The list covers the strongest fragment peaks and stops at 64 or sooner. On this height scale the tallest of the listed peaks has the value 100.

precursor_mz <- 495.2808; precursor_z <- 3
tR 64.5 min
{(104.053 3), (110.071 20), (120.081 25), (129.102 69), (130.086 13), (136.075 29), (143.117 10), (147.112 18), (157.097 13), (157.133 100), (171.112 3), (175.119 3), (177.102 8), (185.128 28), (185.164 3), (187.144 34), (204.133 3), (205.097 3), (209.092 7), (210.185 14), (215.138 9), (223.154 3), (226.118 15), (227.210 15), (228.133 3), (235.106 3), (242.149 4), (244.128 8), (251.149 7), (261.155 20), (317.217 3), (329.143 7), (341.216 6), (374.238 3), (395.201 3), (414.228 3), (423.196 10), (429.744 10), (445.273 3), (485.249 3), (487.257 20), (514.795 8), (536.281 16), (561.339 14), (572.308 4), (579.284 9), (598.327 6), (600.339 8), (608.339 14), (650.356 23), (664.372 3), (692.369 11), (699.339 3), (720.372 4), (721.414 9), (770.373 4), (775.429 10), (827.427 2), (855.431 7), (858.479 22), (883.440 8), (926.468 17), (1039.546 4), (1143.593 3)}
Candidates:
#1 ALGVN[+0.9840]GIHLYALNK (prob. 0.99)
Mods: deamidation on N5 | Formula: C68H110N18O19 | Share of listed intensity explained: 62% | Cleavages seen: 11 of 13
Peak annotations:
{(104.053 3) n/a, (110.071 20) Imm-H, (120.081 25) n/a, (129.102 69) y1-H2O, (130.086 13) y1-NH3, (136.075 29) Imm-Y, (143.117 10) internal-LG-CO, (147.112 18) y1, (157.097 13) internal-GV, (157.133 100) a2, (171.112 3) internal-LG, (175.119 3) n/a, (177.102 8) n/a, (185.128 28) b2, (185.164 3) n/a, (187.144 34) n/a, (204.133 3) n/a, (205.097 3) n/a, (209.092 7) n/a, (210.185 14) n/a, (215.138 9) n/a, (223.154 3) internal-IH-CO, (226.118 15) n/a, (227.210 15) n/a, (228.133 3) internal-LN, (235.106 3) internal-YA, (242.149 4) b3, (244.128 8) y2-NH3, (251.149 7) internal-IH, (261.155 20) y2, (317.217 3) n/a, (329.143 7) internal-GVN[+0.9840]G, (341.216 6) b4, (374.238 3) y3, (395.201 3) n/a, (414.228 3) n/a, (423.196 10) internal-N[+0.9840]GIH, (429.744 10) y7^2, (445.273 3) y4, (485.249 3) internal-HLYA, (487.257 20) n/a, (514.795 8) y9^2, (536.281 16) n/a, (561.339 14) n/a, (572.308 4) y10^2, (579.284 9) n/a, (598.327 6) n/a, (600.339 8) n/a, (608.339 14) y5, (650.356 23) y12^2, (664.372 3) n/a, (692.369 11) n/a, (699.339 3) n/a, (720.372 4) n/a, (721.414 9) y6, (770.373 4) n/a, (775.429 10) n/a, (827.427 2) n/a, (855.431 7) n/a, (858.479 22) y7, (883.440 8) n/a, (926.468 17) n/a, (1039.546 4) b10, (1143.593 3) n/a}

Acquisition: The protease used was trypsin. For these measurements the instrument was Q Exactive HF.